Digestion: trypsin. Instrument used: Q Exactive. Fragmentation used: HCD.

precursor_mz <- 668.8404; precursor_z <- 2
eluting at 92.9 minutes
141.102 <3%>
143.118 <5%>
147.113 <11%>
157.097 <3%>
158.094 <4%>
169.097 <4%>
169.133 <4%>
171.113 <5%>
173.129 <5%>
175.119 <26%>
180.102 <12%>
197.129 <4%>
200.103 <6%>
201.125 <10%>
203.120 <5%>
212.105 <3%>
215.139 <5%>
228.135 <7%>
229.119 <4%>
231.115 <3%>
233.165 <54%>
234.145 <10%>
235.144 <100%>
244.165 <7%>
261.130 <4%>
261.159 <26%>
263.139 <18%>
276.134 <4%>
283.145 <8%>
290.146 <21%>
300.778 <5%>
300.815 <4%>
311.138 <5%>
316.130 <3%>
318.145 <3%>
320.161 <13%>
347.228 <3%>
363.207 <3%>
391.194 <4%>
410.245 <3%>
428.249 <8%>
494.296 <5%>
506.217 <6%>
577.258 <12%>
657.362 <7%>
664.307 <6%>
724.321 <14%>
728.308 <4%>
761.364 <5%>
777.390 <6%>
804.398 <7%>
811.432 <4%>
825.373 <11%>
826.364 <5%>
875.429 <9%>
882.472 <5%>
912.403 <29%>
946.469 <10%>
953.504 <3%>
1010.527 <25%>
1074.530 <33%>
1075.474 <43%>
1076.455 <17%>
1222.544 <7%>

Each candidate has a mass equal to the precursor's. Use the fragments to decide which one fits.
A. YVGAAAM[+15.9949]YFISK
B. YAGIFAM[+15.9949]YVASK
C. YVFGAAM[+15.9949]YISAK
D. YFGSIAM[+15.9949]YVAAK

A, i.e. YVGAAAM[+15.9949]YFISK. Matched ions (b and y): 12 for A, 2 for B, 3 for C and 3 for D.

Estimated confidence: very likely
Assignments: y1 = 147.11, int GAA = 200.10, int VGA = 228.14, y2 = 234.15, a2 = 235.14, b2 = 263.14, b3 = 320.16, y3 = 347.23, b4 = 391.19, y4 = 494.30, y5 = 657.36, y6 = 804.40, y7-CH4SO = 811.43, y7 = 875.43, y8-CH4SO = 882.47, y8 = 946.47, y9-CH4SO = 953.50, y10-CH4SO = 1010.53, y10 = 1074.53
Likely also present: LFYSTFATDDR (2+, m/z 668.31): y1 = 175.12, b2 = 261.16, y2 = 290.15, y4 = 506.22, y5 = 577.26, y7 = 825.37, y8 = 912.40, y9 = 1075.47, y10 = 1222.54